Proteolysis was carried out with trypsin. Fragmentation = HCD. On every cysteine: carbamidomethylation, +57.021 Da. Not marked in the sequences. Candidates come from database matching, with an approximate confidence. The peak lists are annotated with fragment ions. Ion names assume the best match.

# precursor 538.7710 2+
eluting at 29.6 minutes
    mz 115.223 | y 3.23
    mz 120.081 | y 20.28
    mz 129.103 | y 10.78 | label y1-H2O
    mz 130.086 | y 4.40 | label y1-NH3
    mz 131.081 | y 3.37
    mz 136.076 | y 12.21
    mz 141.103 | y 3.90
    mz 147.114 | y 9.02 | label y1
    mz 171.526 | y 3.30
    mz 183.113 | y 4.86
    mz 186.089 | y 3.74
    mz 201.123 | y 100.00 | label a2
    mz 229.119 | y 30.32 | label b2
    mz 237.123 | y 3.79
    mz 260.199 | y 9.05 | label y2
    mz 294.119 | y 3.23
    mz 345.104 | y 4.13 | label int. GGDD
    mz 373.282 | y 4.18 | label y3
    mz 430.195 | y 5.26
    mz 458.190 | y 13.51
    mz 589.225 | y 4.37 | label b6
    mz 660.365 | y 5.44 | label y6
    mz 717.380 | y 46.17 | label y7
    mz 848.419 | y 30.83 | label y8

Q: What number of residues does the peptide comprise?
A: 10 residues in total.

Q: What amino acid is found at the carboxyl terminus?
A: Residue: lysine (K).

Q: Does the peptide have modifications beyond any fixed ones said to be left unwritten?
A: None.

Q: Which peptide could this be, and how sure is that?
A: DLMGGDDLIK [very high]

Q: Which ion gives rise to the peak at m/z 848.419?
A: The peak at m/z 848.419 belongs to y8, i.e. the last 8 residues (MGGDDLIK), charge 1+.